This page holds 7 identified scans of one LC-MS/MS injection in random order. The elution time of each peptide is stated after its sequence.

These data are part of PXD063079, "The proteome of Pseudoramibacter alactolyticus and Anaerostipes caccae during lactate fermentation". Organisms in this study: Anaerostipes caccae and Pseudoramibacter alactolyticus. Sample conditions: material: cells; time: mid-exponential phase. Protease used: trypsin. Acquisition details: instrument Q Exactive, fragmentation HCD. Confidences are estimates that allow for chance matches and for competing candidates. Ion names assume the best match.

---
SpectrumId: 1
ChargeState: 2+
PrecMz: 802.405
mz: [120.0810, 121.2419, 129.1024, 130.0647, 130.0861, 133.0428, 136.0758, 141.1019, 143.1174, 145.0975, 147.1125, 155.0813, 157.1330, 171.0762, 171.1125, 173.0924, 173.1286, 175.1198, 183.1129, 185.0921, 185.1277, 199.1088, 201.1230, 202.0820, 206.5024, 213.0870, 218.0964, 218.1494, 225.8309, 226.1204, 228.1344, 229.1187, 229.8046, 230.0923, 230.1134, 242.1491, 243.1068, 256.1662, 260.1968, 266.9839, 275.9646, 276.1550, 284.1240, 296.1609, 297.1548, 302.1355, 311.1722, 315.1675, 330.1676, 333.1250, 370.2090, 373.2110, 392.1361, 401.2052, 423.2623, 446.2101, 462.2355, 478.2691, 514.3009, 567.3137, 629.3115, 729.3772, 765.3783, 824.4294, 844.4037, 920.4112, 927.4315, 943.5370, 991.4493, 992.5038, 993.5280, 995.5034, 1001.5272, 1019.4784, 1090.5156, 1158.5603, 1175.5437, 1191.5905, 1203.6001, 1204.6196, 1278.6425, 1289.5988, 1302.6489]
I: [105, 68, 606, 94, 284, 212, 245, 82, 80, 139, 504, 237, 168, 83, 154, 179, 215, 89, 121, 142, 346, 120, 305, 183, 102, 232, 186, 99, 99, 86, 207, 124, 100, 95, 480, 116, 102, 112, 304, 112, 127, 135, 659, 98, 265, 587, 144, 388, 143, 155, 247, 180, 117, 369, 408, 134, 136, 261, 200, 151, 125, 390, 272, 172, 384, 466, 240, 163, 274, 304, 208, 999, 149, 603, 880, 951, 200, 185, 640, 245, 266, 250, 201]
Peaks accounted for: 147.1125 y1 | 276.1550 y2 | 462.2355 y3 | 920.4112 y7 | 1019.4784 y8 | 1090.5156 y9 | 1203.6001 y10 | 173.0924 b2 | 302.1355 b3 | 401.2052 b4 | 129.1024 y1-18 | 130.0861 y1-17 | 155.0813 b2-18 | 284.1240 b3-18 | 567.3137 b6-18 | 145.0975 a2 | 373.2110 a4 | 330.1676 internal-TEV
Ranking: {"ATEVLAVNQTDWEK": "very high"}
RT: 32.9 min

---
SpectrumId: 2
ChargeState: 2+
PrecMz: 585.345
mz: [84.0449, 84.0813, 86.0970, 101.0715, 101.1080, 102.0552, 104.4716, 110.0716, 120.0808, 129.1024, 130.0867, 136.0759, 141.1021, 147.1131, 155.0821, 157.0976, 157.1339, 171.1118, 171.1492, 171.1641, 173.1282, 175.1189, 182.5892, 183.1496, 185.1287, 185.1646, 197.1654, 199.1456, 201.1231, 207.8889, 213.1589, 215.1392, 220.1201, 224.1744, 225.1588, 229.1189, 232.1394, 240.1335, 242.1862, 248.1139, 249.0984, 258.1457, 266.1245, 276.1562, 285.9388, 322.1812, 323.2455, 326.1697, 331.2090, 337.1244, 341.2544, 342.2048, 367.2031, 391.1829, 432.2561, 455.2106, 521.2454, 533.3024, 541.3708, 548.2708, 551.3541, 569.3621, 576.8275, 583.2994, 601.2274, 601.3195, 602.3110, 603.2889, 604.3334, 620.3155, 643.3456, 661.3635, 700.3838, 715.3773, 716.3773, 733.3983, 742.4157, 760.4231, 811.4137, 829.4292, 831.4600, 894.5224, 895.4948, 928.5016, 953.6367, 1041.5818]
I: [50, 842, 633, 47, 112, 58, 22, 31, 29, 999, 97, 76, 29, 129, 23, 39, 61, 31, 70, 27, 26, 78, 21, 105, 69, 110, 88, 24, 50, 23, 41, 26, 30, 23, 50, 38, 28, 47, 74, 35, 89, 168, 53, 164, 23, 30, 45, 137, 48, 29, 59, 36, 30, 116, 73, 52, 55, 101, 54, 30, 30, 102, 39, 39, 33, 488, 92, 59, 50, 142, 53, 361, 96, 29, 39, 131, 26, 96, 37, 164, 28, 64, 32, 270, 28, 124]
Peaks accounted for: 147.1131 y1 | 276.1562 y2 | 391.1829 y3 | 601.3195 y5 | 700.3838 y6 | 829.4292 y7 | 928.5016 y8 | 1041.5818 y9 | 242.1862 b2 | 341.2544 b3 | 569.3621 b5 | 894.5224 b8 | 129.1024 y1-18 | 130.0867 y1-17 | 258.1457 y2-18 | 583.2994 y5-18 | 811.4137 y7-18 | 224.1744 b2-18 | 225.1588 b2-17 | 323.2455 b3-18 | 551.3541 b5-18 | 101.1080 a1 | 541.3708 a5 | 576.8275 p-17^2 | 326.1697 internal-EVP | 342.2048 internal-LVE | 455.2106 internal-PIDE | 84.0449 imm(E-18) | 84.0813 imm(K-17) | 86.0970 imm(L/I) | 102.0552 imm(E)
Ranking: {"KLVEVPIDEK": "very high"}
RT: 21.8 min

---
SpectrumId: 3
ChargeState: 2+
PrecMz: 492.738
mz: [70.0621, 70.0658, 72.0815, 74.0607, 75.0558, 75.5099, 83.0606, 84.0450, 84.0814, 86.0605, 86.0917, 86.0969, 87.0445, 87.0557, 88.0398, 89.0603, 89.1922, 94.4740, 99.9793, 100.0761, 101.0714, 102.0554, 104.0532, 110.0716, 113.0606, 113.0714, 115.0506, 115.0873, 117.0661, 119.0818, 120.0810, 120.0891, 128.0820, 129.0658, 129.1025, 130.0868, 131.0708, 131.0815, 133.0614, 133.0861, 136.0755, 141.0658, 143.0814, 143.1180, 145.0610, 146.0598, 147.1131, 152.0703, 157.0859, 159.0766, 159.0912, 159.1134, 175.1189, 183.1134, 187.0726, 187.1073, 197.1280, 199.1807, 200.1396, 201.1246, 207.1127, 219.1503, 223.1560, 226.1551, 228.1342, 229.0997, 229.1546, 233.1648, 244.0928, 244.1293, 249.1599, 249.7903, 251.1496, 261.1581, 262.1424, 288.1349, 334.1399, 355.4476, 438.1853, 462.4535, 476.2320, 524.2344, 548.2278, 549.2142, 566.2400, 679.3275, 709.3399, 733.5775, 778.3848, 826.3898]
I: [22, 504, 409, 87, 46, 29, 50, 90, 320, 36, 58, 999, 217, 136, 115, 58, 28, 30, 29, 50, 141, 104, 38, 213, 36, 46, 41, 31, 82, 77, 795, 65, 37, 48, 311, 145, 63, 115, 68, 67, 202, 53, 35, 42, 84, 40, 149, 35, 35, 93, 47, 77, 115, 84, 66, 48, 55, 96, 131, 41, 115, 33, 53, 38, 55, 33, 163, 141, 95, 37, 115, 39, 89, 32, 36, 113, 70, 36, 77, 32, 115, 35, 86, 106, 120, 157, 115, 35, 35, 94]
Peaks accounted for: 147.1131 y1 | 438.1853 y3 | 566.2400 y4 | 679.3275 y5 | 826.3898 y6 | 159.0766 b2 | 129.1025 y1-18 | 130.0868 y1-17 | 549.2142 y4-17 | 141.0658 b2-18 | 288.1349 b3-18 | 131.0815 a2 | 84.0450 imm(Q-17) | 84.0814 imm(K-17) | 86.0969 imm(L/I) | 101.0714 imm(Q) | 104.0532 imm(M) | 120.0810 imm(F)
Ranking: {"ASFIQC[Carbamidomethyl]MK": "very high"}
RT: 23.5 min

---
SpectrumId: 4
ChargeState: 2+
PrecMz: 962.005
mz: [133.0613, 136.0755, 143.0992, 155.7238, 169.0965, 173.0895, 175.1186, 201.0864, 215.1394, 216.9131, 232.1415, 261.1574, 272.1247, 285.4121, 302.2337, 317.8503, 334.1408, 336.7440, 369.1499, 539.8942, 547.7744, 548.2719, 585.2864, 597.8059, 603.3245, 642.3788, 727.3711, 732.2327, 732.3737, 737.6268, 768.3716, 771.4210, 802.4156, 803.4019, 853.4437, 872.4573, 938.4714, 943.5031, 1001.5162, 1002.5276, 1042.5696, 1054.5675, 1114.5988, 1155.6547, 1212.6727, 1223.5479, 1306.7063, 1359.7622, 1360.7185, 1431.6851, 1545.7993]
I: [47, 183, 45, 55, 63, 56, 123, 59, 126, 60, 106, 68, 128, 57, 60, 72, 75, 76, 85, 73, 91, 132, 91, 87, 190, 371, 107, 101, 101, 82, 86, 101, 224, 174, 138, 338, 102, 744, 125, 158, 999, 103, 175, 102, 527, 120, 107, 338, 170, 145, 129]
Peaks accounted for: 175.1186 y1 | 642.3788 y5 | 771.4210 y6 | 872.4573 y7 | 943.5031 y8 | 1042.5696 y9 | 1155.6547 y10 | 1212.6727 y11 | 1359.7622 y12 | 1545.7993 y14 | 215.1394 b2 | 768.3716 b7 | 169.0965 internal-PA | 334.1408 internal-GEF | 136.0755 imm(Y)
Ranking: {"ITYGEFGIVATEPAWIR": "very high"}
RT: 56.1 min

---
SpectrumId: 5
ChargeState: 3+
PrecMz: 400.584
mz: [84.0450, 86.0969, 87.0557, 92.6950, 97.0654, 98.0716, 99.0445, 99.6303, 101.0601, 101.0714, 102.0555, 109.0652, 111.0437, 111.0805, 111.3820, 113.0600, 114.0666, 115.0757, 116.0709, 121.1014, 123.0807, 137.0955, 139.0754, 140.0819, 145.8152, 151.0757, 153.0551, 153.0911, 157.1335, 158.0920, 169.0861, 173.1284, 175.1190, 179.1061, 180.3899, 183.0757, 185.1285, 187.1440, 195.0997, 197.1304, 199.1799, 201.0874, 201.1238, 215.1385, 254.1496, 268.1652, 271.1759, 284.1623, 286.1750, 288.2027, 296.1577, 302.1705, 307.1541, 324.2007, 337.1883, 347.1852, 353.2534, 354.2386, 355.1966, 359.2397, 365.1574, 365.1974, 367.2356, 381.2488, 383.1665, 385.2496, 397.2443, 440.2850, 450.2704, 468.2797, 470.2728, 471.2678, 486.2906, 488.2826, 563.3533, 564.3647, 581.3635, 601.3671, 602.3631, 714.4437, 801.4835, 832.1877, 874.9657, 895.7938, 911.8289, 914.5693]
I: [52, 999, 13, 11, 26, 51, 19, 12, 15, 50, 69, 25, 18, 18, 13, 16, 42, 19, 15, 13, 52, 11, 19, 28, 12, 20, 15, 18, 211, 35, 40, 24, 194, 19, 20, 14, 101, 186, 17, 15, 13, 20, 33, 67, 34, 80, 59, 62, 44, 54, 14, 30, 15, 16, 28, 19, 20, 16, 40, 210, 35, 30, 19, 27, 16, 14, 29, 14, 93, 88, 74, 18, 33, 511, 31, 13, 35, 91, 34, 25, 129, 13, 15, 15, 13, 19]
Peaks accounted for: 175.1190 y1 | 288.2027 y2 | 359.2397 y3 | 488.2826 y4 | 601.3671 y5 | 714.4437 y6 | 801.4835 y7 | 914.5693 y8 | 185.1285 b2 | 286.1750 b3 | 486.2906 b5 | 158.0920 y1-17 | 271.1759 y2-17 | 470.2728 y4-18 | 268.1652 b3-18 | 381.2488 b4-18 | 468.2797 b5-18 | 581.3635 b6-18 | 157.1335 a2 | 173.1284 internal-LS-28 | 183.0757 internal-EA-18 | 187.1440 internal-LT-28 | 197.1304 internal-LT-18 | 201.0874 internal-EA | 201.1238 internal-LS | 215.1385 internal-LT | 284.1623 internal-TLS-18 | 302.1705 internal-TLS | 84.0450 imm(E-18) | 86.0969 imm(L/I) | 102.0555 imm(E)
Ranking: {"ALTLSLIEAIR": "very high"}
RT: 54.5 min

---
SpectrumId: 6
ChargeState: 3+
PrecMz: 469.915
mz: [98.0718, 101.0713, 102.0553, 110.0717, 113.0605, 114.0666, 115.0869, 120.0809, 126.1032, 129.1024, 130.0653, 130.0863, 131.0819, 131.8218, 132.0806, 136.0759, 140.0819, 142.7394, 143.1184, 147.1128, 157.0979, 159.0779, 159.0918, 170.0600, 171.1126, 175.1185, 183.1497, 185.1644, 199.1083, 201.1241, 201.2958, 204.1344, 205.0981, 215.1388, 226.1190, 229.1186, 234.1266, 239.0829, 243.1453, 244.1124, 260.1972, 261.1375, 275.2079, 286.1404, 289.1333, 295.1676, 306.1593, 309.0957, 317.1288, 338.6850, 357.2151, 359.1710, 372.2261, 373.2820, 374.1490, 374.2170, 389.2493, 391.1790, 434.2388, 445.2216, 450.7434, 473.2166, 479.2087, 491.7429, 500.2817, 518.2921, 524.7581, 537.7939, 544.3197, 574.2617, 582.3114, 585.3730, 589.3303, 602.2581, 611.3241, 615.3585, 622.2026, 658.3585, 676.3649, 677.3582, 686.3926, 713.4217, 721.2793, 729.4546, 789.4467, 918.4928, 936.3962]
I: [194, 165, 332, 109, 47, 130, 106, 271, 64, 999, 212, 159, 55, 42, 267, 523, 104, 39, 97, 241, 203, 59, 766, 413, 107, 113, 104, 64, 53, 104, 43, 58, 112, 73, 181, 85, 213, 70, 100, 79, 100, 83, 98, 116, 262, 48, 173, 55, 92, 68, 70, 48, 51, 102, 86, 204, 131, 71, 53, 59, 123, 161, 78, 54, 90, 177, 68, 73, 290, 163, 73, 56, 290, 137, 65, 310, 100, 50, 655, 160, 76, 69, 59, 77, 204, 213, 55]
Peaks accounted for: 147.1128 y1 | 275.2079 y2 | 389.2493 y3 | 518.2921 y4 | 589.3303 y5 | 295.1676 y5^2 | 676.3649 y6 | 338.6850 y6^2 | 789.4467 y7 | 918.4928 y8 | 537.7939 y10^2 | 611.3241 y11^2 | 391.1790 b3 | 129.1024 y1-18 | 130.0863 y1-17 | 372.2261 y3-17 | 500.2817 y4-18 | 658.3585 y6-18 | 450.7434 y8-18^2 | 306.1593 a2 | 286.1404 internal-GVE | 102.0553 imm(E) | 120.0809 imm(F) | 159.0918 imm(W)
Ranking: {"WFGVELSAENKK": "very high"}
RT: 34.1 min

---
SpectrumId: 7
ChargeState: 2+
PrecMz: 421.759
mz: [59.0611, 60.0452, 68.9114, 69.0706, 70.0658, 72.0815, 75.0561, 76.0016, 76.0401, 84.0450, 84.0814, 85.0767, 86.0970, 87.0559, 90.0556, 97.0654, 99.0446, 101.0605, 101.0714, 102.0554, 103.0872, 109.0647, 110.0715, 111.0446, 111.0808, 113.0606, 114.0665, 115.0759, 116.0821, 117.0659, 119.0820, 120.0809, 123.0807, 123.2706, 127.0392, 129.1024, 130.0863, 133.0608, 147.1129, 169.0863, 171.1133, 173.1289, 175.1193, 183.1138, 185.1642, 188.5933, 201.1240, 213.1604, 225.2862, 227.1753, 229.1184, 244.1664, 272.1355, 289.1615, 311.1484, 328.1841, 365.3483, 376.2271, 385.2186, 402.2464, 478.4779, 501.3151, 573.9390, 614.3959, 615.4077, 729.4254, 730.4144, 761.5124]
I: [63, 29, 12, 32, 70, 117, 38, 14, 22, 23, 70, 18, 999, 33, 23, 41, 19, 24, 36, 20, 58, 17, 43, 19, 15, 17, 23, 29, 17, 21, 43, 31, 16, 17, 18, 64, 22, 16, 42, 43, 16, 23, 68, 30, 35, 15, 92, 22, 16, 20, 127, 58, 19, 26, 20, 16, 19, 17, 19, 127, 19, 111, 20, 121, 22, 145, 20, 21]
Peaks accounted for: 175.1193 y1 | 289.1615 y2 | 402.2464 y3 | 501.3151 y4 | 614.3959 y5 | 729.4254 y6 | 229.1184 b2 | 272.1355 y2-17 | 385.2186 y3-17 | 201.1240 a2 | 185.1642 internal-LV-28 | 213.1604 internal-LV | 328.1841 internal-DLV | 72.0815 imm(V) | 86.0970 imm(L/I) | 87.0559 imm(N)
Ranking: {"IDLVINR": "very high"}
RT: 27.0 min